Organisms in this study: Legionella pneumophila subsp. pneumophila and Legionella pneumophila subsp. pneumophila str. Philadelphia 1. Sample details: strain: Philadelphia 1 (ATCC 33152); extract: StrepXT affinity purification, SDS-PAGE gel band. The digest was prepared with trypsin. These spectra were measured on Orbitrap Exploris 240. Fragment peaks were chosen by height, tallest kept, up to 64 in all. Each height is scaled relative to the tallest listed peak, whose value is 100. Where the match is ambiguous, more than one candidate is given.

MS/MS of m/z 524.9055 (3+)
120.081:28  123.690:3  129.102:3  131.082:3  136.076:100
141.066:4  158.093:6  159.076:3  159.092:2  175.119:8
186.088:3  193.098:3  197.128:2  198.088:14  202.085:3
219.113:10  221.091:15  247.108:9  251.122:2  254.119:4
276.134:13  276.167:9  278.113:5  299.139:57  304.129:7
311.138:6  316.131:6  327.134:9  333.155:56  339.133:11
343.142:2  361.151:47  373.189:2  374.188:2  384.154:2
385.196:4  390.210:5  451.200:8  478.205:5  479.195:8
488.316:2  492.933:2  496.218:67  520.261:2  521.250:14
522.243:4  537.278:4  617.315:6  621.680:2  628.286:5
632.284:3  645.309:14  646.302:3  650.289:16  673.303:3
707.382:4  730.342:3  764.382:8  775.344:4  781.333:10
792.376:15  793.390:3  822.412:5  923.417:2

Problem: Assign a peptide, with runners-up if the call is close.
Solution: NNRPYFMEMNTR (high)

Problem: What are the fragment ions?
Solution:
ion	m/z
y1	175.119
y2	276.167
y3	390.210
y4	521.250
y5	650.289
y6	781.333
b3	385.196
b3++	193.098
b5	645.309
b6	792.376
b7	923.417
y1-NH3	158.093
y5-H2O	632.284
b5-NH3	628.286
b6-NH3	775.344
a5	617.315
a6	764.382
F immonium	120.081
Y immonium	136.076

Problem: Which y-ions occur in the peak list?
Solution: y1, y2, y3, y4, y5 and y6.